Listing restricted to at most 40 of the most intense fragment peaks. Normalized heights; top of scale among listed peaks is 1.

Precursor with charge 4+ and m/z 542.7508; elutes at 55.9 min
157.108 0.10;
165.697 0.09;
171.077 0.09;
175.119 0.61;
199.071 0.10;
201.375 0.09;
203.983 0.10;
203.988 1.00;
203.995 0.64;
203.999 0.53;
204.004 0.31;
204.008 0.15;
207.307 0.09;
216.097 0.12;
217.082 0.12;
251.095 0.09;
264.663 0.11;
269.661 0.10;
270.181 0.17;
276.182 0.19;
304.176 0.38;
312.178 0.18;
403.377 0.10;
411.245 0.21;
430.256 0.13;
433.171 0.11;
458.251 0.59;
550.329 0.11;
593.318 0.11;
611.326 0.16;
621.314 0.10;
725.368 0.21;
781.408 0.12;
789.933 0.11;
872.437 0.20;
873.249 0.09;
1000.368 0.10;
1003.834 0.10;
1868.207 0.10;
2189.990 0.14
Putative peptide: RFPGYDSETNEFNAEVHR
Confidence: 99%
Modified residues: none
Molecular formula: C94H134N28O32
Precursor error: +1.0 ppm
Matched intensity: 40%
Bond coverage: 9 of 17
Observed mass: 2166.974 Da
Residues whose order the peaks leave open: R1-F2, P3-G4, D6-E11, A14-E15
Peak identities:
- y_1-H2O, 157.108
- y_1, 175.119
- a_2, 276.182
- b_2, 304.176
- y_2, 312.178
- y_3, 411.245
- a_4, 430.256
- internal PGYD, 433.171
- b_4, 458.251
- y_5-H2O, 593.318
- y_5, 611.326
- b_5, 621.314
- y_6, 725.368
- y_7, 872.437

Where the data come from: Protease for the digest: trypsin. Spectrometer: Q Exactive.